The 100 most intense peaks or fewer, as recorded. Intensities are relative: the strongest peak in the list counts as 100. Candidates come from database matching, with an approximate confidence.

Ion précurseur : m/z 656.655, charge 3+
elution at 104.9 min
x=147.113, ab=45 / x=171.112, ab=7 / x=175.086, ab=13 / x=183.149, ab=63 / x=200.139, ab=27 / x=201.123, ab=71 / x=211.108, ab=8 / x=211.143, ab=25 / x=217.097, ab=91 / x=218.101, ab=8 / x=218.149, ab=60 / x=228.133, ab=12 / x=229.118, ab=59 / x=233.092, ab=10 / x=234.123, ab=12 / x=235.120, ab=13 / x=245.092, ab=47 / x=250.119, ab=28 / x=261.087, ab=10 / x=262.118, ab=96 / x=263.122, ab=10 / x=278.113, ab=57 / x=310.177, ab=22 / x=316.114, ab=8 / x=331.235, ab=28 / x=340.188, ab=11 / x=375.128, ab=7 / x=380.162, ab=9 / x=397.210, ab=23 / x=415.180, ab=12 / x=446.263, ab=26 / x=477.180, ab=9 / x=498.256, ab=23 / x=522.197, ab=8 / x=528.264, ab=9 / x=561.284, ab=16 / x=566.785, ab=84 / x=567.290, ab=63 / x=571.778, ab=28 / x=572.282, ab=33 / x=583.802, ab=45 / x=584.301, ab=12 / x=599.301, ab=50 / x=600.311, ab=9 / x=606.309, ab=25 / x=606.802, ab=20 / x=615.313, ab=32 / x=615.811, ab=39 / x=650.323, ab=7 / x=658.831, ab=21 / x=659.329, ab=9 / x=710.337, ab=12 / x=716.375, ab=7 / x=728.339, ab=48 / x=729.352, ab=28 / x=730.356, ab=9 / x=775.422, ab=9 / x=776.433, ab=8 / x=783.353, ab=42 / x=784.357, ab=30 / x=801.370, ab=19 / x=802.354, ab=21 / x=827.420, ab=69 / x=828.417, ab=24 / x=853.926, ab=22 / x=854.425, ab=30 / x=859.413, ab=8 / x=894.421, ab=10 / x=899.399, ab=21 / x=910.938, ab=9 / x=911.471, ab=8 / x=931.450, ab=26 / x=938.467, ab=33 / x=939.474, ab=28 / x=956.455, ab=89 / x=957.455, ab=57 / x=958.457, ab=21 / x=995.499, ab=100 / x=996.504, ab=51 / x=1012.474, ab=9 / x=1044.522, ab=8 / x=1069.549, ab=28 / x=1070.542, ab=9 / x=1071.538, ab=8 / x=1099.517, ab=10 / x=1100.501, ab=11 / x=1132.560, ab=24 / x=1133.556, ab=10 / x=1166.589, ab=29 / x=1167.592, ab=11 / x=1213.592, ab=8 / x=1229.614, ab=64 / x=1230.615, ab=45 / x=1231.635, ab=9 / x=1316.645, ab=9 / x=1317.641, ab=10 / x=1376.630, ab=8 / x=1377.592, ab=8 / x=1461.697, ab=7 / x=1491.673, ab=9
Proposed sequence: FNYNLSPHGYTIDDIAK
Assignment confidence: almost certain, 99%
Molecular formula: C90H130N22O28
Explained intensity: 47%
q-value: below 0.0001
Residues whose order the peaks leave open: Y3-L5, T11-I12
Assignments: 147.113 y1+, 200.139 y2-H2O+, 201.123 y2-NH3+, 218.149 y2+, 234.123 a2+, 245.092 b2-NH3+, 262.118 b2+, 263.122 b2+ M+1, 331.235 y3+, 415.180 internal DDIA, 446.263 y4+, 498.256 y9++, 522.197 b4-NH3+, 561.284 y5+, 566.785 y10++, 567.290 y10++ M+1, 606.309 y11-H2O++, 606.802 y11-NH3++, 615.313 y11++, 615.811 y11++ M+1, 650.323 y12-NH3++, 658.831 y12++, 659.329 y12++ M+1, 775.422 y7+, 853.926 y15++, 854.425 y15++ M+1, 910.938 y16++, 938.467 y8+, 939.474 y8+ M+1, 995.499 y9+, 996.504 y9+ M+1, 1012.474 b9-H2O+, 1132.560 y10+, 1133.556 y10+ M+1, 1229.614 y11+, 1230.615 y11+ M+1, 1316.645 y12+, 1317.641 y12+ M+1

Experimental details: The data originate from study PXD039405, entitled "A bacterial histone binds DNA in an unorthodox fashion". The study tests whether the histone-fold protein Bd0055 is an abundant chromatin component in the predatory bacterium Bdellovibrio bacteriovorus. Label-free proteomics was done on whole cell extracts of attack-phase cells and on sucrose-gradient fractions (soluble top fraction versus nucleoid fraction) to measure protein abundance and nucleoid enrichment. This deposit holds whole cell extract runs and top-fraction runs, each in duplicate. Sample conditions: organism: Bdellovibrio bacteriovorus; material: cells; extract: whole cell extract; method: Q Exactive, HCD, 120 min gradient. Enzyme used for proteolysis: trypsin. The data were collected using HCD fragmentation.